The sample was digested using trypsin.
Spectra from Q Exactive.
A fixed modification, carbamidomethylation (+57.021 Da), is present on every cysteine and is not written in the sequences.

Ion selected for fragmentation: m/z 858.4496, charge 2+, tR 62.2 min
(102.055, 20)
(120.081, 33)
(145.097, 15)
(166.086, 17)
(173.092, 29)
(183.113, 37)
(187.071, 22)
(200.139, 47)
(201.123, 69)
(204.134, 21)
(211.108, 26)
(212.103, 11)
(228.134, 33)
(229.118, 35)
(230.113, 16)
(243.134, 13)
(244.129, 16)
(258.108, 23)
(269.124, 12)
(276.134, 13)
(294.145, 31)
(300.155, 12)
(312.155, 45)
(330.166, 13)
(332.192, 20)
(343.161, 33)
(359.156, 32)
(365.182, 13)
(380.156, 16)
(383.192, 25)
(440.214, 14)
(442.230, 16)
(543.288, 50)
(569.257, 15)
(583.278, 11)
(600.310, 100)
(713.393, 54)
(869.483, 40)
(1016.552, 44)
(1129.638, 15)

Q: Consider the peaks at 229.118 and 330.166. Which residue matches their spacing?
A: Between the peaks lies a gap of 101.048, matching threonine (T), for which the residue mass is 101.048.

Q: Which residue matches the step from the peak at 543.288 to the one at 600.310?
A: A residue mass of 57.021, that of glycine (G), matches the observed gap of 57.022.

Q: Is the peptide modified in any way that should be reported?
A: No modifications to list.

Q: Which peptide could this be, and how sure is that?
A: EVTAGEIFGVLGPNGAGK
Posterior probability: 0.99

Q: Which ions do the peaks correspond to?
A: 102.055 = a1, 120.081 = imm F, 145.097 = internal TA-28, 173.092 = internal TA, 187.071 = internal GE, 201.123 = a2, 204.134 = y2, 211.108 = b2-18, 212.103 = internal PN, 229.118 = b2, 230.113 = internal TAG, 243.134 = internal EI, 258.108 = internal AGE, 269.124 = internal GPN, 300.155 = internal GEI, 312.155 = b3-18, 330.166 = b3, 332.192 = y4, 359.156 = internal TAGE, 383.192 = b4-18, 440.214 = b5-18, 543.288 = y6, 569.257 = b6-18, 583.278 = y7-17, 600.310 = y7, 713.393 = y8, 869.483 = y10, 1016.552 = y11, 1129.638 = y12

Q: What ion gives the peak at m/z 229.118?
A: Ion b2 is the peak at m/z 229.118: the first 2 residues (EV), charge 1+.

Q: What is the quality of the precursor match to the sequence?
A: The mass error is -2.5 ppm, as the calculated m/z is 858.4518.

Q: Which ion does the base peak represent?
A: The identity of the m/z 600.310 peak is y7: the last 7 residues (GPNGAGK), charge 1+.

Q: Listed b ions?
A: b2 and b3.